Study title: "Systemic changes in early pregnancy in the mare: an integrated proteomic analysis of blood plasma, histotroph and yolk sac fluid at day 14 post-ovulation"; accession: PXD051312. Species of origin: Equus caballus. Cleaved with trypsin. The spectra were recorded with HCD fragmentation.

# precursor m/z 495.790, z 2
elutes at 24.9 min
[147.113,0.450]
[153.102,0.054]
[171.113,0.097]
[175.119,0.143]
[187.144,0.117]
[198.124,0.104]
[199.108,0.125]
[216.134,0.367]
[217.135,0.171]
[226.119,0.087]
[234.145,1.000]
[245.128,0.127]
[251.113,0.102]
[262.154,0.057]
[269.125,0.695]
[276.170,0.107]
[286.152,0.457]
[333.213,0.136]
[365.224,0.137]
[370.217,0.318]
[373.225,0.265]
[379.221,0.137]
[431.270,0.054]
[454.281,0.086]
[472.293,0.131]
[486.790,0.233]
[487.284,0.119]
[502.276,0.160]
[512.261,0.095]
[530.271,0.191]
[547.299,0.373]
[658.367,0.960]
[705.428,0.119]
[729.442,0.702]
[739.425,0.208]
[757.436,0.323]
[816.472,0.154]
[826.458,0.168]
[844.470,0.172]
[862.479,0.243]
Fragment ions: 147.11 y1 +K, 234.15 y2 +S, 333.21 y3 +V, 705.43 y6 +PFK, 431.27 y7++ +R, 286.15 b2 +ER, 530.27 b4 +PF, 658.37 b5 +K, 757.44 b6 +V, 379.22 b6++, 844.47 b7 +S, 216.13 y2-H2O, 269.13 b2-NH3, 512.26 b4-H2O, 739.43 b6-H2O, 370.22 b6-H2O++, 826.46 b7-H2O, 502.28 a4, 729.44 a6, 816.47 a7, 486.79 parent-H2O++, 217.14 int PF-CO, 245.13 int PF, 276.17 int FK, 373.23 int PFK, 472.29 int PFKV
Rank 1: ERPFKVSK
Reliability: firm, 99%
Close rivals: -
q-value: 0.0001 | Source protein: Serpin B6 (SERPINB6, A0A9L0SEM8) | Residues: 293-300 | Species: Equus caballus | Precursor neutral mass: 989.565 Da | Residues the ladder does not order: P3-F4